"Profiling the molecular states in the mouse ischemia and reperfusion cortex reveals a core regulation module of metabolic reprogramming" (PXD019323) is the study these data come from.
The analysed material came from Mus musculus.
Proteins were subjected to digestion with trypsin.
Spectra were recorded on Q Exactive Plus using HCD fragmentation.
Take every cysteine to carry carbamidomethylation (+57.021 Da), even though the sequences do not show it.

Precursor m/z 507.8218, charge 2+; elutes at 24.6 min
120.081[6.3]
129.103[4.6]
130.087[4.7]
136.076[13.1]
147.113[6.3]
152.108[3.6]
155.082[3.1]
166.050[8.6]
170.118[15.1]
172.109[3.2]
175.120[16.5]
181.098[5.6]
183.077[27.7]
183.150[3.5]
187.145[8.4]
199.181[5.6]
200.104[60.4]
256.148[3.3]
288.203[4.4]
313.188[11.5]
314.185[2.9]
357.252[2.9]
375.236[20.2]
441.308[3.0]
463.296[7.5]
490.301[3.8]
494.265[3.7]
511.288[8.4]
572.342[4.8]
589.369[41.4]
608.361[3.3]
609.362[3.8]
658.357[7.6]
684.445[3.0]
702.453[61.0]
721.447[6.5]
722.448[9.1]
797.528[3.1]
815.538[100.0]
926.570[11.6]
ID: AQLLK(hib)SLR
Match confidence: high
PTMs: hydroxyisobutyrylation on K5
Elemental formula: C45H83N13O13
Calculated mass: 1013.6233 Da
Bond coverage: 6 of 7
Source protein: Myosin-14 (Myh14, Q6URW6)
Location: 1128-1135
Neutral mass: 1013.629 Da
Order not shown by the fragments: A1-Q2
Peaks accounted for: 172.109: a2+, 175.120: y1+, 183.077: b2-NH3+, 200.104: b2+, 288.203: y2+, 313.188: b3+, 375.236: y3+, 441.308: internal-LLK(hib), 463.296: y7-H2O++, 572.342: y4-NH3+, 589.369: y4+, 684.445: y5-H2O+, 702.453: y5+, 797.528: y6-H2O+, 815.538: y6+, 926.570: y7-NH3+